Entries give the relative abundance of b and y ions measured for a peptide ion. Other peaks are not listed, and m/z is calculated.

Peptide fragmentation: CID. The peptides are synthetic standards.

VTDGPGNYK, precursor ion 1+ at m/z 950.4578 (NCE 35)
424.219 50 y3
481.241 30 y4
578.293 130 y5
635.315 999 y6
641.289 30 b7
750.342 160 y7
804.352 90 b8
851.389 40 y8

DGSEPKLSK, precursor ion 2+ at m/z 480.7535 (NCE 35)
147.113 30 y1
173.056 20 b2
234.145 40 y2
260.088 50 b3
347.229 40 y3
389.130 30 b4
394.729 140 y7^2+
407.701 10 b8^2+
423.240 999 y8^2+
475.324 60 y4
572.377 430 y5
614.278 50 b6
701.419 70 y6
727.362 50 b7
788.451 40 y7
814.394 70 b8

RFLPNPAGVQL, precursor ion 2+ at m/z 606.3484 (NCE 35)
260.160 320 y2
304.177 30 b2
359.229 40 y3
363.208 10 b6^2+
398.727 30 b7^2+
416.250 70 y4
417.261 360 b3
427.238 140 b8^2+
476.772 709 b9^2+
487.287 50 y5
514.314 30 b4
540.801 909 b10^2+
584.340 470 y6
628.357 440 b5
698.383 20 y7
725.409 40 b6
795.436 290 y8
796.446 390 b7
853.468 330 b8
908.520 40 y9
952.536 999 b9
1080.595 30 b10